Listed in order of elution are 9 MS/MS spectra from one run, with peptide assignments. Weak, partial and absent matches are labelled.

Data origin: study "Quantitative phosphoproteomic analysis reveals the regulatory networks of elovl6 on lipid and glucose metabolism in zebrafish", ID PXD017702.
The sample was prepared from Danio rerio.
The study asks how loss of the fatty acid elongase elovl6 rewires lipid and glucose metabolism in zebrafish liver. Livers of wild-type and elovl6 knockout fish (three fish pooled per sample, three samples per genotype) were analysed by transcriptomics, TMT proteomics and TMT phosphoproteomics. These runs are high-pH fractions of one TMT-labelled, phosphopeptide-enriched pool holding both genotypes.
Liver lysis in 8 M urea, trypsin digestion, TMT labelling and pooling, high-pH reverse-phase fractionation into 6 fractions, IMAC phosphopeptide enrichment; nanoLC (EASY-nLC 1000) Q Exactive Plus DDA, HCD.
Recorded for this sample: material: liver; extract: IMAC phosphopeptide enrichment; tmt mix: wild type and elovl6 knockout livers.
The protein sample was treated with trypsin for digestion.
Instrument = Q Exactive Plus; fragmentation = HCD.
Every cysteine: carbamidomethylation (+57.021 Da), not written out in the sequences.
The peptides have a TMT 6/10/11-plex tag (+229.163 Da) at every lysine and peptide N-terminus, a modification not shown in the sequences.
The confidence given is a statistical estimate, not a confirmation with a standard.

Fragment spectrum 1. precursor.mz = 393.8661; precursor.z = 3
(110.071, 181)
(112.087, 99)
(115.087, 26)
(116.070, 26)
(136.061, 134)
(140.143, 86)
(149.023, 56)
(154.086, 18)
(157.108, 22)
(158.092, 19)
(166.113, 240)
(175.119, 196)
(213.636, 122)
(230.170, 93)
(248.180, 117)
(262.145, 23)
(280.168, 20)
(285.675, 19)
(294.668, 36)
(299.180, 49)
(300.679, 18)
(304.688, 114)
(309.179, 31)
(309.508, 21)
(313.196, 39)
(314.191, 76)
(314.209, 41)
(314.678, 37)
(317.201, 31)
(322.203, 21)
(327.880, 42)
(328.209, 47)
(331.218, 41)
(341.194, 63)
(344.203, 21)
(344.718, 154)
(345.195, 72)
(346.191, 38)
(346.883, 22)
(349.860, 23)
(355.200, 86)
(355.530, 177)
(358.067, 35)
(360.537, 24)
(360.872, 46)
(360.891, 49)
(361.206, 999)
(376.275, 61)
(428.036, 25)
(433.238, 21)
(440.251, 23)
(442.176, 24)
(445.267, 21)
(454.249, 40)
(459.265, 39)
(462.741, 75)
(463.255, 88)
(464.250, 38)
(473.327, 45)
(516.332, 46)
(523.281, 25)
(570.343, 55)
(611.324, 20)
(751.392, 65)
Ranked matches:
* SHS(+79.97)IDRR (confidence 75%)
Fragment assignments:
175.119  y1
331.218  y2
166.113  y2(2+)
280.168  y4(2+)
317.201  b1
157.108  y1-H2O
158.092  y1-NH3
314.191  y2-NH3
314.678  y5-H3PO4(2+)
523.281  b3-H3PO4
262.145  b3-H3PO4(2+)
751.392  b5-H3PO4
454.249  b6-H3PO4(2+)
361.206  parent-H3PO4(3+)
110.071  Imm-H
112.087  Imm-R-NH3
230.170  intact tag

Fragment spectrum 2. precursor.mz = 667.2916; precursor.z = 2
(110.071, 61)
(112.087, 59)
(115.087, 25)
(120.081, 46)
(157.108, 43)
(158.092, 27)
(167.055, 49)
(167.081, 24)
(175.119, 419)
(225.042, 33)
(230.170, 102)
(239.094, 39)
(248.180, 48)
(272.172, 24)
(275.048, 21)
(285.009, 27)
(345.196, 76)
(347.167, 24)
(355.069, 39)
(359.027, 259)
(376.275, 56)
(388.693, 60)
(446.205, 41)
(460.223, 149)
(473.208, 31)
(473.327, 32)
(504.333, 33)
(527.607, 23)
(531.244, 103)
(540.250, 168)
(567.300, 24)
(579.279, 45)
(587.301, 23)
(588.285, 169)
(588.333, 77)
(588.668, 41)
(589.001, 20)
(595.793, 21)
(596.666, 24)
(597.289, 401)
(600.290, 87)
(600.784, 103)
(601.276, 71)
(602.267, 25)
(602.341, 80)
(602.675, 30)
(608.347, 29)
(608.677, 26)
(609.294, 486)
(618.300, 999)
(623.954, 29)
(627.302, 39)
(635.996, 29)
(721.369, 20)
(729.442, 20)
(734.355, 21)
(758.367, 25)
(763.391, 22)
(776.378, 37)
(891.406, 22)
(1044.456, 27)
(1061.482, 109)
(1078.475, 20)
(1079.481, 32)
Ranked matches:
* DDFRGS(+79.97)GDR (confidence 75%)
Fragment assignments:
175.119  y1
347.167  y3
345.196  b1
460.223  b2
763.391  b4
157.108  y1-H2O
158.092  y1-NH3
473.208  y5-H3PO4
776.378  y7-H3PO4
388.693  y7-H3PO4(2+)
891.406  y8-H3PO4
446.205  y8-H3PO4(2+)
1061.482  b8-H3PO4
531.244  b8-H3PO4(2+)
618.300  parent-H3PO4(2+)
112.087  Imm-R-NH3
120.081  Imm-F
230.170  intact tag

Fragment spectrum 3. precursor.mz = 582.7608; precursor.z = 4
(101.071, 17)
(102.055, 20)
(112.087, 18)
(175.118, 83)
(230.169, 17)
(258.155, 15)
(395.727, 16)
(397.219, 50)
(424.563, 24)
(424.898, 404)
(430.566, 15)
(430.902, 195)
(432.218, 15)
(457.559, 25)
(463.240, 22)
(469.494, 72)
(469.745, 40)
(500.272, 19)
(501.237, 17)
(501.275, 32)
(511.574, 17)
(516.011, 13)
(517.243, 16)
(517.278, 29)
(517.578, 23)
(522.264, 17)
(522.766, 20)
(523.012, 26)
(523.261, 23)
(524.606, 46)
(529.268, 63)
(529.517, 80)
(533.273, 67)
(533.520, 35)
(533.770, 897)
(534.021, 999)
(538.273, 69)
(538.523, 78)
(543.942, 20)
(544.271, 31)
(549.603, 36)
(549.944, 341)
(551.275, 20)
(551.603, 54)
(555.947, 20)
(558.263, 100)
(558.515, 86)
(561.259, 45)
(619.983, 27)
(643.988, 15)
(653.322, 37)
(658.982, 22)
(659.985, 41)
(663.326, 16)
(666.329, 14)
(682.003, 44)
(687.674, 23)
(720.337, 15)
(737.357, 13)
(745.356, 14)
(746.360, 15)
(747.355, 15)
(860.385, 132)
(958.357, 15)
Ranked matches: none found

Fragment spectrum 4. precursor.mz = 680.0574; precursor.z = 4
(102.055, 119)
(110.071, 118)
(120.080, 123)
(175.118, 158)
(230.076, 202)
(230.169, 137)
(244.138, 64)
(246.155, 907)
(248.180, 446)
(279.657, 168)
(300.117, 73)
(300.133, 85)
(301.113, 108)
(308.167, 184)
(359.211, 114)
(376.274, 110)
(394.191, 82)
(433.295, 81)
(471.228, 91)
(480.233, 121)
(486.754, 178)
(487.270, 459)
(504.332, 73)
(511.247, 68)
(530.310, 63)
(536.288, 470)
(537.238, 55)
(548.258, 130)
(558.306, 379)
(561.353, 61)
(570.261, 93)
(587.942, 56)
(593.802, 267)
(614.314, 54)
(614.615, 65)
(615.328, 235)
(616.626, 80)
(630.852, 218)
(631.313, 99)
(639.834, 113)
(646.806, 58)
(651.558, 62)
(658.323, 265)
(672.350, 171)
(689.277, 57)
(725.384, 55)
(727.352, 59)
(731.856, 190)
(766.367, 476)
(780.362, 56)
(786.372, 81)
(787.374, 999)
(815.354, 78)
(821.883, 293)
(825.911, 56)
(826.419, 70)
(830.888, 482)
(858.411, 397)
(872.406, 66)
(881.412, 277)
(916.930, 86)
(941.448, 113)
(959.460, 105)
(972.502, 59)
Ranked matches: unidentified

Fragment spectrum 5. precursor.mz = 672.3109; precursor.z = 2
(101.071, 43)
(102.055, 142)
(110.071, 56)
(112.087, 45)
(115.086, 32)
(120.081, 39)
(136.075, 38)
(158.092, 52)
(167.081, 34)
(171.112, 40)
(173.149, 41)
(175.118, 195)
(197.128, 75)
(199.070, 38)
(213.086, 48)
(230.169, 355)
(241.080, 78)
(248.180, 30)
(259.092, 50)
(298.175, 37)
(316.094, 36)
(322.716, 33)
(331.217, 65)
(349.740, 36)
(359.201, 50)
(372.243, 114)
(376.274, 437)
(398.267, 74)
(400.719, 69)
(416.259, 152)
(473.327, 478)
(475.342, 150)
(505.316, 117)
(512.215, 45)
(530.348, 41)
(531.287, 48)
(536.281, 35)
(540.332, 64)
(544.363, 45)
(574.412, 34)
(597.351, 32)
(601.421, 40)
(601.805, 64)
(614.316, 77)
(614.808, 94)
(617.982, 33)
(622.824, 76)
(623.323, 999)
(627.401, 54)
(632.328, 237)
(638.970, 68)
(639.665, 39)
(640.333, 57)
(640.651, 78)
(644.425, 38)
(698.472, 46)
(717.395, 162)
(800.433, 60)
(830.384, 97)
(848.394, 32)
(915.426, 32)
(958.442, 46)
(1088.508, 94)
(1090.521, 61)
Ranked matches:
* TWS(+79.97)EDQLR (confidence 70%)
Fragment assignments:
175.118  y1
416.259  y3
531.287  y4
331.217  b1
158.092  y1-NH3
915.426  y7-H3PO4
830.384  b5-H3PO4
958.442  b6-H3PO4
623.323  parent-H3PO4(2+)
101.071  Imm-Q
102.055  Imm-E
112.087  Imm-R-NH3
230.169  intact tag

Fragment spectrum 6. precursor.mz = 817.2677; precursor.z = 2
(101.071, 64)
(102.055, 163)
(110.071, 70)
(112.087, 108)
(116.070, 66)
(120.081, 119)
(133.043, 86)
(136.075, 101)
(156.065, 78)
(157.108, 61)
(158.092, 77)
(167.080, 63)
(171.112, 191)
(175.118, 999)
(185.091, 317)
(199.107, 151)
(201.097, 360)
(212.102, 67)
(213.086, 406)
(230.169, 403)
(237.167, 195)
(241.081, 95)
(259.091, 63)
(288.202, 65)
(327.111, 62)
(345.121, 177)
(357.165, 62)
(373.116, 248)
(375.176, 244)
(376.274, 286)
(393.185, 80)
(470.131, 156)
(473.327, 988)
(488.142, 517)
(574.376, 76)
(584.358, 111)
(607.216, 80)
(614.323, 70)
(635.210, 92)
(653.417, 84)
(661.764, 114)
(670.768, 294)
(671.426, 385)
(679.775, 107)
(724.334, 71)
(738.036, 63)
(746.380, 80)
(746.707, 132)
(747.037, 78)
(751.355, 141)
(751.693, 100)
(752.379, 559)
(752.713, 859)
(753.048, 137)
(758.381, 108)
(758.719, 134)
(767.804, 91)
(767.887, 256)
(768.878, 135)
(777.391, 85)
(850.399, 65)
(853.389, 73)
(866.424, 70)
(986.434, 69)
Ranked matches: no reliable match

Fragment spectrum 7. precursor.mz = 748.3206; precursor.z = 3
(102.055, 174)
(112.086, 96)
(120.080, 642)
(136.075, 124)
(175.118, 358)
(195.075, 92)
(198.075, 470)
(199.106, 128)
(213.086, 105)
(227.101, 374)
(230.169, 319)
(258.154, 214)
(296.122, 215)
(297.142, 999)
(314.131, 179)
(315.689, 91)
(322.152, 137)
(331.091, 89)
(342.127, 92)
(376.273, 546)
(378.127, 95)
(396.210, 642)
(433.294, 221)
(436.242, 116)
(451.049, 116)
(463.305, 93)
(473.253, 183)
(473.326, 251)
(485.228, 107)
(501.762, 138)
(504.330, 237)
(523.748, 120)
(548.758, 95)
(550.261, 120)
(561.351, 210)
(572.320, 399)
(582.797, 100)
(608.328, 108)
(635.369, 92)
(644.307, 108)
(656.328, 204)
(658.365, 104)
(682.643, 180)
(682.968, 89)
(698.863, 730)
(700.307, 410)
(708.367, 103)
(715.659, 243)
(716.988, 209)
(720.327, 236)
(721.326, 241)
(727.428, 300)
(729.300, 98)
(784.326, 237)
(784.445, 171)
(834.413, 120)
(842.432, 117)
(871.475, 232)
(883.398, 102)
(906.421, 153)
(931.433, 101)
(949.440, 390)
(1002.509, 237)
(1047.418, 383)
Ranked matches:
* SSS(+79.97)VFDDPESVSM(+15.99)IDM(+15.99)R (confidence 55%)
* SS(+79.97)SVFDDPESVSM(+15.99)IDM(+15.99)R (confidence 30%)
* S(+79.97)SSVFDDPESVSM(+15.99)IDM(+15.99)R (confidence 15%)
These differ only in where the modification sits.
Fragment assignments, taking the likeliest candidate:
175.118  y1
322.152  y2
550.261  y4
784.326  y6
883.398  y7
1047.418  b7
258.154  y2-CH4SO
720.327  y6-CH4SO
473.253  b3-H3PO4
572.320  b4-H3PO4
834.413  b6-H3PO4
949.440  b7-H3PO4
715.659  parent-H3PO4(3+)
296.122  PES-H2O internal
314.131  PES internal
342.127  DPE internal
378.127  FDD internal
102.055  Imm-E
112.086  Imm-R-NH3
120.080  Imm-F
230.169  intact tag

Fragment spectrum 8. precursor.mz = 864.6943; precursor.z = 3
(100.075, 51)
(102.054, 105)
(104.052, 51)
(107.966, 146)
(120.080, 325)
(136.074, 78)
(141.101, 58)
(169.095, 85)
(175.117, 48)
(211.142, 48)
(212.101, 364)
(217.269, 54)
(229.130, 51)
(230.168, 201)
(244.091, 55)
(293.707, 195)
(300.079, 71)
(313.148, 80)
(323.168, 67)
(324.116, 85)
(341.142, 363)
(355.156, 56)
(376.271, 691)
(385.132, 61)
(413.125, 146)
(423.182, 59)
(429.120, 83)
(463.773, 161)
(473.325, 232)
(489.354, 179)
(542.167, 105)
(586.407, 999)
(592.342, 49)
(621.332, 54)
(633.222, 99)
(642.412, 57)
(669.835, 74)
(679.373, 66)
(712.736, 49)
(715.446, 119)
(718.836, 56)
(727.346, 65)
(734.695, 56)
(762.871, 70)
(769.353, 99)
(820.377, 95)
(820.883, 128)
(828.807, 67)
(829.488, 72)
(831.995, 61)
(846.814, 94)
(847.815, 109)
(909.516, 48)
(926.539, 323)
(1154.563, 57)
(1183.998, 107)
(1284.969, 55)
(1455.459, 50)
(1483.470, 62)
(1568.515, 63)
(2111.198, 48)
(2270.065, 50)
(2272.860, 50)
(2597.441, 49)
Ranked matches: unknown

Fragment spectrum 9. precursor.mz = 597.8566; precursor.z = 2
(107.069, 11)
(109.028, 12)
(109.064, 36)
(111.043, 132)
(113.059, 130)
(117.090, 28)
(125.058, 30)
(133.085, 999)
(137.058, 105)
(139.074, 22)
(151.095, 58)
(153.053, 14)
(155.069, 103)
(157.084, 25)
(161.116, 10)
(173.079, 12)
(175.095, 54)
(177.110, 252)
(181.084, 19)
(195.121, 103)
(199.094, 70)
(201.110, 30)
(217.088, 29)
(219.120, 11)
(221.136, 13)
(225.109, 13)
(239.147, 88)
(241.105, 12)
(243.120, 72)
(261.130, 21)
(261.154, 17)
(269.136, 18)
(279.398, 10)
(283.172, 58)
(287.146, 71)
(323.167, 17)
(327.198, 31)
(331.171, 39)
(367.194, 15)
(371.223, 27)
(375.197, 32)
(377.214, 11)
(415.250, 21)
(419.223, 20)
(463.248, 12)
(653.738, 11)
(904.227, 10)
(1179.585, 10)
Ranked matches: no reliable match